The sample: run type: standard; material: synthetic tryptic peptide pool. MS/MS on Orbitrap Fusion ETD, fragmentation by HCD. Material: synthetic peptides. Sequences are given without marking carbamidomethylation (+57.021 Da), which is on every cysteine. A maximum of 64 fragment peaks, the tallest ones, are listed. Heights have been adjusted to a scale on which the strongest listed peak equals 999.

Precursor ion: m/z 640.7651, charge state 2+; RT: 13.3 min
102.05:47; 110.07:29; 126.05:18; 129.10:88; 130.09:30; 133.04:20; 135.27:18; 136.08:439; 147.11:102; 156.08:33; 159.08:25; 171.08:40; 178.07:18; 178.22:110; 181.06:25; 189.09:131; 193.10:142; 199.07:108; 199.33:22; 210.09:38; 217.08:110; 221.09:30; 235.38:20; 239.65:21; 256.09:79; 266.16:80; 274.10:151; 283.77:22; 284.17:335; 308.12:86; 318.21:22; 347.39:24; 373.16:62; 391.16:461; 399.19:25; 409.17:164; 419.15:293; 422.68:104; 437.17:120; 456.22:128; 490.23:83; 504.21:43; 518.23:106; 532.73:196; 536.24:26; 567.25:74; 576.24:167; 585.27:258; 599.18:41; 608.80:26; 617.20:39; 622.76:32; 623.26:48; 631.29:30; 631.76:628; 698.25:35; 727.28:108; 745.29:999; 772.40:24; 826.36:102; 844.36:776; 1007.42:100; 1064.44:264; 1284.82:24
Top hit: ESGYVCEGDHK [0.99]
Calculated mass: 1279.5139 Da
Mass error: +1.4 ppm
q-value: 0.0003
Measured neutral mass: 1279.516 Da
Fragment annotation: 745.29 y6; 844.36 y7; 631.76 prec-H2O^2; 136.08 imm Y; 284.17 y2; 419.15 b4-H2O; 1064.44 y9; 585.27 y5; 532.73 y9^2; 576.24 y10^2; 409.17 a4; 274.10 b3; 193.10 internal GY-CO; 189.09 a2; 456.22 y4; 437.17 b4; 217.08 b2; 199.07 b2-H2O; 727.28 y6-H2O; 518.23 b5-H2O; 422.68 y7^2; 147.11 y1; 826.36 y7-H2O; 1007.42 y8; 129.10 y1-H2O; 308.12 internal SGY; 266.16 y2-H2O; 256.09 b3-H2O; 567.25 y5-H2O; 373.16 y6^2; 102.05 a1; 504.21 y8^2; 130.09 y1-NH3; 221.09 internal GY; 110.07 imm H; 536.24 b5; 399.19 y3; 133.04 imm C(cam)